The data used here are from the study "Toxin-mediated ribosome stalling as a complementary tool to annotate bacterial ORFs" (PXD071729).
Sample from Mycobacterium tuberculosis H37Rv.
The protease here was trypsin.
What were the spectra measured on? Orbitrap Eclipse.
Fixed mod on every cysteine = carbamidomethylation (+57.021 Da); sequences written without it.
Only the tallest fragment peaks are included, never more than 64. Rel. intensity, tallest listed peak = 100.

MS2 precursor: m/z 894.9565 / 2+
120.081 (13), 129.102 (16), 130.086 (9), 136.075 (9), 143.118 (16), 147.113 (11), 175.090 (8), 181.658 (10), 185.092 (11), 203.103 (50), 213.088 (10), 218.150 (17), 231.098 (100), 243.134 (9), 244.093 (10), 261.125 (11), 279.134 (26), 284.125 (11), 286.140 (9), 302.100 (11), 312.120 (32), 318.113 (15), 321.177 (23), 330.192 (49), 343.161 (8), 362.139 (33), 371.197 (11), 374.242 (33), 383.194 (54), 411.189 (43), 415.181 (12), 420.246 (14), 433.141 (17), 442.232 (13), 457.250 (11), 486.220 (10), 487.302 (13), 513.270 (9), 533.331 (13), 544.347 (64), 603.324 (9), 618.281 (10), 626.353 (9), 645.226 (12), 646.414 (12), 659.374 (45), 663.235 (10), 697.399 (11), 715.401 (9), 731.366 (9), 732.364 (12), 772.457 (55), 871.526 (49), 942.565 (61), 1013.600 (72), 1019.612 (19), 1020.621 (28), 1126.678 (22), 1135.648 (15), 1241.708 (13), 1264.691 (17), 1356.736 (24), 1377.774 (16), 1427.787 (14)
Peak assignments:
147.113 y1
218.150 y2
374.242 y4
544.347 y6
659.374 y7
772.457 y8
871.526 y9
942.565 y10
1013.600 y11
1126.678 y12
1241.708 y13
1356.736 y14
1427.787 y15
231.098 b2
362.139 b3
663.235 b6
129.102 y1-H2O
130.086 y1-NH3
213.088 b2-H2O
645.226 b6-H2O
203.103 a2
286.140 int. LDG
302.100 int. ADD
318.113 int. MAD
343.161 int. DGLG
415.181 int. ADDL
433.141 int. MADD
Proposed peptides:
1. TEMADDLAAVLDGLGVAK - 99%
Mods: none; Monoisotopic mass: 1787.8975 Da; Bond coverage: 14 of 17; Protein: Possible epoxide hydrolase EphF (Epoxide hydratase) (Arene-oxide hydratase) (ephF, P96811); Position in protein: 84-101; Organism: Mycobacterium tuberculosis